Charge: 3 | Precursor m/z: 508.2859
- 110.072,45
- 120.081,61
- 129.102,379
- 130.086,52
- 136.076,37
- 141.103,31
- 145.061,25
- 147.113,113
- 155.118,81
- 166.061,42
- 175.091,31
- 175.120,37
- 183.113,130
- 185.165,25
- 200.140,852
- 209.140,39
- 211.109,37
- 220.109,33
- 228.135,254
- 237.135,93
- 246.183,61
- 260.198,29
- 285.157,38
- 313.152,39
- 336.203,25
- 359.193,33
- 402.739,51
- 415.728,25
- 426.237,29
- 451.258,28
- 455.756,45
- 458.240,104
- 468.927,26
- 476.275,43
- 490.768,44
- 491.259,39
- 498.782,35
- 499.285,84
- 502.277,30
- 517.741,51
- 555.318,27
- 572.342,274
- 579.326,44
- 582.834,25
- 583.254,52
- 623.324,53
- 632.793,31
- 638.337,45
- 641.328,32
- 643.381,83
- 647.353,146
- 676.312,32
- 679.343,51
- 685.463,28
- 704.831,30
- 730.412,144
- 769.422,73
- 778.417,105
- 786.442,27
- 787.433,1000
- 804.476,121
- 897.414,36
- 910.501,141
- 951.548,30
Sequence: TKENVFPKEFKR
Reliability: 0.99
Molecular formula: C70H111N19O19; Error: +3.6 ppm; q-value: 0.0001; Source protein: F420-non-reducing hydrogenase subunit (vhuG, Q6LWL4); Residues: 183-194; Measured neutral mass: 1521.836 Da; Order taken from the database: T1-K2, N4-V5, P7-K8, E9-K11
What each peak is:
- 110.072,45 = unknown
- 120.081,61 = imm(F)
- 129.102,379 = unknown
- 130.086,52 = unknown
- 136.076,37 = unknown
- 141.103,31 = unknown
- 145.061,25 = unknown
- 147.113,113 = unknown
- 155.118,81 = unknown
- 166.061,42 = unknown
- 175.091,31 = unknown
- 175.120,37 = y1
- 183.113,130 = unknown
- 185.165,25 = unknown
- 200.140,852 = unknown
- 209.140,39 = unknown
- 211.109,37 = unknown
- 220.109,33 = unknown
- 228.135,254 = unknown
- 237.135,93 = unknown
- 246.183,61 = unknown
- 260.198,29 = unknown
- 285.157,38 = unknown
- 313.152,39 = unknown
- 336.203,25 = unknown
- 359.193,33 = b3
- 402.739,51 = y6^2
- 415.728,25 = unknown
- 426.237,29 = unknown
- 451.258,28 = unknown
- 455.756,45 = unknown
- 458.240,104 = int NVFP
- 468.927,26 = unknown
- 476.275,43 = y7^2
- 490.768,44 = unknown
- 491.259,39 = unknown
- 498.782,35 = unknown
- 499.285,84 = unknown
- 502.277,30 = p-H2O^3
- 517.741,51 = unknown
- 555.318,27 = unknown
- 572.342,274 = unknown
- 579.326,44 = y4
- 582.834,25 = y9^2
- 583.254,52 = unknown
- 623.324,53 = unknown
- 632.793,31 = unknown
- 638.337,45 = y10-H2O^2
- 641.328,32 = unknown
- 643.381,83 = unknown
- 647.353,146 = y10^2
- 676.312,32 = unknown
- 679.343,51 = unknown
- 685.463,28 = unknown
- 704.831,30 = unknown
- 730.412,144 = unknown
- 769.422,73 = unknown
- 778.417,105 = unknown
- 786.442,27 = unknown
- 787.433,1000 = unknown
- 804.476,121 = y6
- 897.414,36 = unknown
- 910.501,141 = unknown
- 951.548,30 = y7

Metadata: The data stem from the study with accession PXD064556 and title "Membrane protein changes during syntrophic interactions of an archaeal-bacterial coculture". Species in the dataset: Nitratidesulfovibrio vulgaris str. Hildenborough and Methanococcus maripaludis S2. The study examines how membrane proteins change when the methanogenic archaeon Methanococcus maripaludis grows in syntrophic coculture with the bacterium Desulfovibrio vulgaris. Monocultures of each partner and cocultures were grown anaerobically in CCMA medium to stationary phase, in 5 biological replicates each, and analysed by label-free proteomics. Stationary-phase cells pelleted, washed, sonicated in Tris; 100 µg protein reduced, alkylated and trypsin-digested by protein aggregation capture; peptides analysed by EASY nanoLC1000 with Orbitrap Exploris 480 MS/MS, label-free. Conditions of this sample: treatment: monoculture; material: whole cells; medium: CCMA medium, anaerobic, 37 °C; time: stationary phase. The enzyme used for digestion was trypsin. Instrument and fragmentation method: Orbitrap Exploris 480, HCD.